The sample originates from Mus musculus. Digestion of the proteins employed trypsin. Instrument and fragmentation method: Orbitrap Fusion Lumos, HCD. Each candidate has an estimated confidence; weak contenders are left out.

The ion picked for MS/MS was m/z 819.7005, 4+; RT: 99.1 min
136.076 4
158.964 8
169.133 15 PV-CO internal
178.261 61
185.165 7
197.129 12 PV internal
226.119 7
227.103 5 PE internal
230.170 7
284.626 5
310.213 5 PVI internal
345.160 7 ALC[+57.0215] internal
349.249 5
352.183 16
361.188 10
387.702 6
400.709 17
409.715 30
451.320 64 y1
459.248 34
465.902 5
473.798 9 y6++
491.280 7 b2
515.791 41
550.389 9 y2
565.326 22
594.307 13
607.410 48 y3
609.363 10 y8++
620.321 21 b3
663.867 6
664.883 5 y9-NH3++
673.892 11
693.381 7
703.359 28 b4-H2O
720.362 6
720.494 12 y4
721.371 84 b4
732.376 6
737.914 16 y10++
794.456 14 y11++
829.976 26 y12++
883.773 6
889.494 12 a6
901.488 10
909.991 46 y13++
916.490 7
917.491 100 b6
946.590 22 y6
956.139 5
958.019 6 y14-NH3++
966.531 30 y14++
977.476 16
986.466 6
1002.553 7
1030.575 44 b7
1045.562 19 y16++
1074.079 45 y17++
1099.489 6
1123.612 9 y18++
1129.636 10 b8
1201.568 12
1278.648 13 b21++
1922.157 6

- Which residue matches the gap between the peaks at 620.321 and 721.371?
  A difference of 101.050 is observed; it matches threonine (T), residue mass 101.048.

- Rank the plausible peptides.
  #1 [+304.2071]-GEETPVIVGSALC[+57.0215]ALEQRDPELGVK[+304.2071], probability 0.99

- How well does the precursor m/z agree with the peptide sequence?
  Theory gives m/z 819.7005; the error is then 0.0 ppm.